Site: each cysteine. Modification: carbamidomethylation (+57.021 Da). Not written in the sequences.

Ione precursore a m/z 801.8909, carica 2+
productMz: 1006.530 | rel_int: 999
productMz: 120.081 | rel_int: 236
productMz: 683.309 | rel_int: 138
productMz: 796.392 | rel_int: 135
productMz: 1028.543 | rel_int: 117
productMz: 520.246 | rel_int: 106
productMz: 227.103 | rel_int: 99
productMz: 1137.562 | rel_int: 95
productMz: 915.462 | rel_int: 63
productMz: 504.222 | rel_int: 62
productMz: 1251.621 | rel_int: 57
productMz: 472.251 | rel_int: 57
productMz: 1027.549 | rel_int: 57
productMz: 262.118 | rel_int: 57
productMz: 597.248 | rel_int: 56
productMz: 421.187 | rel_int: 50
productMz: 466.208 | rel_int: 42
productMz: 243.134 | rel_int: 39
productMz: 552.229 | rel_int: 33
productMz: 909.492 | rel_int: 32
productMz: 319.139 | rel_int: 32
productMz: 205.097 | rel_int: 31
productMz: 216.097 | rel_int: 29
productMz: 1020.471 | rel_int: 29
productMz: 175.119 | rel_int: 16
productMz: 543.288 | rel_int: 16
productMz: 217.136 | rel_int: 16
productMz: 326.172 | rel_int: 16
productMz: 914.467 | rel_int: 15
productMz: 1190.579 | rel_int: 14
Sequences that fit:
- FGFNMPILYSGNSR [high]
Molecular formula: C73H107N19O20S; Theoretical neutral mass: 1601.7660 Da; Error: +0.7 ppm; Matched intensity: 73%; Bond coverage: 8 of 13; Protein match: 2-ketoaldonate reductase / hydroxypyruvate/glyoxylate reductase (ghrB, Q88NF1); Neutral mass: 1601.767 Da
Fragment matches:
1006.530	y9
120.081	immonium F
683.309	y6
796.392	y7
520.246	y5
1137.562	y10
1251.621	y11
262.118	internal-FN
597.248	b5
466.208	b4
319.139	internal-GFN
205.097	b2
175.119	y1

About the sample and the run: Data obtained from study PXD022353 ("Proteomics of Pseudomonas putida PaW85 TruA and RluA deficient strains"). Derived from Pseudomonas putida KT2440. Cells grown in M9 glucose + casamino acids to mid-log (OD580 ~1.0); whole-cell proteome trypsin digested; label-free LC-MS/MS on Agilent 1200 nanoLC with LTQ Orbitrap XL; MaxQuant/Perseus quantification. Experimental condition: strain: PaW85 (KT2440 isogenic); material: whole cells; genotype: wild type; medium: M9 glucose + casamino acids; time: mid-log phase. The protein sample was treated with trypsin for digestion. The instrument in this experiment was LTQ Orbitrap XL.